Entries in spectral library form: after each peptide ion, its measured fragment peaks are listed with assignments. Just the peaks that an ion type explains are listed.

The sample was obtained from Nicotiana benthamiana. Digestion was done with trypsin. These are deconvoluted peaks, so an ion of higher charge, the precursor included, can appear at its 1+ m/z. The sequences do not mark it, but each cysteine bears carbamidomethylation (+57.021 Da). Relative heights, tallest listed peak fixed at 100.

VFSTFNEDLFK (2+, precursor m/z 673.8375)
1100.526 : 100 <y9>
120.081 : 92 <F immonium>
219.149 : 78 <a2>
247.144 : 32 <b2>
912.445 : 28 <y7>
765.377 : 20 <y6>
1229.581 : 19 <y10-H2O>
147.113 : 18 <y1>
1247.594 : 14 <y10>
129.102 : 13 <y1-H2O>
233.165 : 11 <internal LF-CO>
294.181 : 11 <y2>
1082.517 : 10 <y9-H2O>
249.123 : 9 <internal TF>
522.293 : 8 <y4>
261.160 : 8 <internal LF>
407.265 : 7 <y3>
102.055 : 7 <E immonium>
130.086 : 7 <y1-NH3>
651.333 : 6 <y5>
221.129 : 6 <internal TF-CO>
189.087 : 5 <internal ST>
161.092 : 4 <internal ST-CO>
359.120 : 3 <internal NED>
417.214 : 3 <b4-H2O>
1013.488 : 3 <y8>
231.113 : 3 <internal TF-H2O>
171.076 : 3 <internal ST-H2O>
Confidence: near certain, 99%

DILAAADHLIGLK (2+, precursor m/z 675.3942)
1008.582 : 100 <y10>
937.545 : 82 <y9>
1121.667 : 76 <y11>
201.123 : 69 <a2>
229.118 : 68 <b2>
129.102 : 40 <y1-H2O>
342.202 : 39 <b3>
147.113 : 31 <y1>
680.443 : 13 <y6>
795.475 : 12 <y7>
413.239 : 12 <b4>
110.071 : 11 <H immonium>
317.218 : 11 <y3>
130.086 : 9 <y1-NH3>
185.128 : 9 <internal LA>
1090.586 : 7 <b11>
1033.561 : 7 <b10>
157.133 : 6 <internal LA-CO>
430.303 : 6 <y4>
260.196 : 6 <y2>
Confidence: near certain, 99%

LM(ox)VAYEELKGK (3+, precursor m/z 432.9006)
129.102 : 100 <y1-H2O>
136.075 : 93 <Y immonium>
866.462 : 57 <y7>
703.400 : 47 <y6>
102.055 : 46 <E immonium>
147.113 : 45 <y1>
204.134 : 41 <y2>
130.086 : 26 <y1-NH3>
574.356 : 25 <y5>
332.229 : 24 <y3>
1119.605 : 20 <y10-CH4SO>
445.312 : 17 <y4>
187.107 : 13 <y2-NH3>
937.498 : 13 <y8>
Confidence: very likely, 95%

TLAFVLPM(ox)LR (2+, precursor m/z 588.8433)
187.144 : 100 <a2>
962.548 : 65 <y8>
215.139 : 60 <b2>
532.290 : 48 <y4>
744.443 : 47 <y6>
898.550 : 46 <y8-CH4SO>
645.375 : 43 <y5>
286.176 : 38 <b3>
891.511 : 37 <y7>
120.081 : 35 <F immonium>
827.513 : 24 <y7-CH4SO>
680.444 : 20 <y6-CH4SO>
581.376 : 14 <y5-CH4SO>
468.293 : 14 <y4-CH4SO>
191.118 : 9 <internal AF-CO>
219.113 : 9 <internal AF>
318.181 : 7 <internal AFV>
175.119 : 6 <y1>
247.144 : 5 <internal FV>
197.128 : 5 <b2-H2O>
514.303 : 3 <b5-H2O>
219.149 : 3 <internal FV-CO>
515.264 : 3 <y4-NH3>
Confidence: near certain, 99%